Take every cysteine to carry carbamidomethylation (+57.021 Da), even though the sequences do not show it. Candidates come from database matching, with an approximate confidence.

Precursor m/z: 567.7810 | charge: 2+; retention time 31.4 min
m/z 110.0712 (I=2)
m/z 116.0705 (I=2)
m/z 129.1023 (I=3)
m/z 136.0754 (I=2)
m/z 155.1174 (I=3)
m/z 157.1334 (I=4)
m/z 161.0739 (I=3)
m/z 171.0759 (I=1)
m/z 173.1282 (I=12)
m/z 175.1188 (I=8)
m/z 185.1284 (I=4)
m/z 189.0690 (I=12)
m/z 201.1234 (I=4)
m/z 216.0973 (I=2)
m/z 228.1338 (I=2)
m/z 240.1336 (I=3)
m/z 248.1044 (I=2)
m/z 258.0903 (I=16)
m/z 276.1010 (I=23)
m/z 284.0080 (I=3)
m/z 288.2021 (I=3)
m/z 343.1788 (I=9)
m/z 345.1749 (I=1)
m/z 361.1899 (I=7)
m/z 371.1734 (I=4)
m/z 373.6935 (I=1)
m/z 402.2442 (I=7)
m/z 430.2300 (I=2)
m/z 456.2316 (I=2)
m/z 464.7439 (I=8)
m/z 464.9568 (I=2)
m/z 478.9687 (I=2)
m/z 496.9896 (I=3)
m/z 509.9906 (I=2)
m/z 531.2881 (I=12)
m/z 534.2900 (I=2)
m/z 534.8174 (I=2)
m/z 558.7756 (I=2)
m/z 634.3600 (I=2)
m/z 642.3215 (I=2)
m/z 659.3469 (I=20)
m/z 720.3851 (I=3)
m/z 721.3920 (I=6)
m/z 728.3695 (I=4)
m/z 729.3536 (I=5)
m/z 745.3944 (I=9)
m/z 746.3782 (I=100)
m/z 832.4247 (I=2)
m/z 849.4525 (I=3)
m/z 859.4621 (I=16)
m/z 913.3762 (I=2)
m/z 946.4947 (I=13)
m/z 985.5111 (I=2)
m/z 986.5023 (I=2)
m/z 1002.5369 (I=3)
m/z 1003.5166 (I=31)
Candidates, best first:
1. MGSISQQ(+0.98)NIR [95%]
Elemental formula: C45H79N15O17S
Matched intensity: 78%
Cleavages seen: 9 of 9
Source protein: PIH1 domain-containing protein 1 (PIH1D1, Q9NWS0)
Taxon: Homo sapiens
Observed mass: 1133.547 Da
Marked peaks: {"175.12": "y1+", "288.20": "y2+", "402.24": "y3+", "531.29": "y4+", "659.35": "y5+", "746.38": "y6+", "373.69": "y6++", "859.46": "y7+", "430.23": "y7++", "946.49": "y8+", "1003.52": "y9+", "189.07": "b2+", "276.10": "b3+", "642.32": "y5-NH3+", "728.37": "y6-H2O+", "729.35": "y6-NH3+", "464.74": "y8-H2O++", "985.51": "y9-H2O+", "258.09": "b3-H2O+", "371.17": "b4-H2O+", "161.07": "a2+", "248.10": "a3+", "558.78": "p-H2O++", "173.13": "internal-SI-CO", "201.12": "internal-SI", "216.10": "internal-SQ", "228.13": "internal-NI", "345.17": "internal-GSIS"}

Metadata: Source species: Homo sapiens. Fragmentation by HCD.